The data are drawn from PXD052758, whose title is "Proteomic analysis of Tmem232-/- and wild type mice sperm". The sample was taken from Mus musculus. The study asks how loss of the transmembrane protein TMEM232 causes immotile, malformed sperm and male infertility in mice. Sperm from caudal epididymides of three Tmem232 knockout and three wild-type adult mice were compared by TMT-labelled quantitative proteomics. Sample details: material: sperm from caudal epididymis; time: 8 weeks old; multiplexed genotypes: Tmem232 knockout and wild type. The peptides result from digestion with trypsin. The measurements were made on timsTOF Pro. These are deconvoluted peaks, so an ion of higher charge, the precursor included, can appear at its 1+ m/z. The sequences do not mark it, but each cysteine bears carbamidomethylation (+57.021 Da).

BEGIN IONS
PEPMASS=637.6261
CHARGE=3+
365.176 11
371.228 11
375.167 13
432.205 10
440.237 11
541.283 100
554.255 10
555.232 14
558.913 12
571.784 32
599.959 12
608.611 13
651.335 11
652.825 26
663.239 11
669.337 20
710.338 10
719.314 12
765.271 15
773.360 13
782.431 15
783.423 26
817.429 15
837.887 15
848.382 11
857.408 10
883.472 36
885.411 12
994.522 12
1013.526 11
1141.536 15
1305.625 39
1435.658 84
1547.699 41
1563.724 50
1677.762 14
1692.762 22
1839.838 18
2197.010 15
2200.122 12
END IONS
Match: AFEQMYEETLQTQHR, probability 0.99
Formula: C82H123N23O28S
Calculated monoisotopic mass: 1909.8629 Da
Precursor mass error: -3.3 ppm
Share of listed intensity explained: 52%
Bonds covered: 10 of 14
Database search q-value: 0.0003
Protein: ATP-binding cassette sub-family B member 5 (Abcb5, B5X0E4)
Residues: 896-910
Order not fixed by the main ion series: Y6-E8, Q13-R15
Matched peaks: y3 = 440.237; y4 = 541.283; y5-H2O = 651.335; y10 2+ = 652.825; y5 = 669.337; y12-H2O 2+ = 773.360; y6 = 782.431; y13-H2O 2+ = 837.887; y7 = 883.472; y8-H2O = 994.522; y11 = 1435.658; y12 = 1563.724; y13 = 1692.762; y14 = 1839.838